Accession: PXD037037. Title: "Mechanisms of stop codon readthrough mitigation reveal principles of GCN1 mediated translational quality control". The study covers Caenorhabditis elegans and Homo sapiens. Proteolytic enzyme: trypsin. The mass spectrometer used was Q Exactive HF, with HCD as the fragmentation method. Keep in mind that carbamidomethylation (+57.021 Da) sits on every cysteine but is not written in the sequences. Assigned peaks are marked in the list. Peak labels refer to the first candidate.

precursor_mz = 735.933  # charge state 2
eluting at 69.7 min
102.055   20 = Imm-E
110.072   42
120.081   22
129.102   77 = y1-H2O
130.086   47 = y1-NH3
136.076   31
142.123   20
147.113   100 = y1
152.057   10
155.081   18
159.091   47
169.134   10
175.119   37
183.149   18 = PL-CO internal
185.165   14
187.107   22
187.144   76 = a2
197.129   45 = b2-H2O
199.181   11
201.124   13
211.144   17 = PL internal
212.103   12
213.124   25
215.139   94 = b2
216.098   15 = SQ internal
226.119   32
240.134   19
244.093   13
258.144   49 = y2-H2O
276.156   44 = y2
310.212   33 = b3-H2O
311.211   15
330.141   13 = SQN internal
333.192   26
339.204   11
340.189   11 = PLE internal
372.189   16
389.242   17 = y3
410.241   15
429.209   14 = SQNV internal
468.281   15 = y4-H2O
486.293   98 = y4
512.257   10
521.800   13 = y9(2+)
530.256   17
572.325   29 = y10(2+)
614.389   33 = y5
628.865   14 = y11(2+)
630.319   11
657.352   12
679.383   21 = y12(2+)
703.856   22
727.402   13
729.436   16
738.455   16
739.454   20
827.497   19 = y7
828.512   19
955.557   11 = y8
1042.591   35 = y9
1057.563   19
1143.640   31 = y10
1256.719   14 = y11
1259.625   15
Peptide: LTLTSQNVKPLEK, firm
Calculated mass: 1469.8453 Da
Protein: Small ribosomal subunit protein uS10 (rps-20, Q8WQA8)
Location: 21-33
Species: Caenorhabditis elegans
Measured neutral mass: 1469.851 Da
Residues whose order the peaks leave open: N7-V8